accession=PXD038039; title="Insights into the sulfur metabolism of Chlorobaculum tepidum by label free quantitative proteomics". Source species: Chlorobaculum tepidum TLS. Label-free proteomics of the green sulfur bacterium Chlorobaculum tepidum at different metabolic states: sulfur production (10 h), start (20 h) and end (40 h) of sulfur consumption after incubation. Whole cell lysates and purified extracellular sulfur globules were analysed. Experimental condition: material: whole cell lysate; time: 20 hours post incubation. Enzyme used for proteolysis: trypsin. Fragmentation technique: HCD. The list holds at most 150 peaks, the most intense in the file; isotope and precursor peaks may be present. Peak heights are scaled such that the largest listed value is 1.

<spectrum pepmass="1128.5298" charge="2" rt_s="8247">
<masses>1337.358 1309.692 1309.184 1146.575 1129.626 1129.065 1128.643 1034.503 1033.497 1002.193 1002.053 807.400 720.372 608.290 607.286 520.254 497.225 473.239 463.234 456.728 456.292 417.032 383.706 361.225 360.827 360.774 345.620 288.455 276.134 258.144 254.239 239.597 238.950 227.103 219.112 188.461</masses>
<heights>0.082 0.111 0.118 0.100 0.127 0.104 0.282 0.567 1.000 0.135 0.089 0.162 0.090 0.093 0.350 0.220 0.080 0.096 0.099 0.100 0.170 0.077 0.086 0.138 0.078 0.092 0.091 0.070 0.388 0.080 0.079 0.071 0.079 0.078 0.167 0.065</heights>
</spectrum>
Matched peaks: y4 463.234, y5 520.254, y6 607.286, y7 720.372, y8 807.400, y10 1033.497, y11 1146.575, b2 219.112, b3 276.134, y2-NH3 258.144, int PE 227.103, y6 isotope 608.290, y10 isotope 1034.503
Possible sequences:
#1 FAGLEGYEDQLPESLSGGMQK - 0.90
Modified residues: none | Elemental formula: C98H150N24O35S | Precursor error: +1.5 ppm | Source protein: ABC transporter, ATP-binding protein (CT0326, Q8KFK0) | Position in protein: 124-144 | Organism: Chlorobaculum tepidum | Precursor neutral mass: 2255.045 Da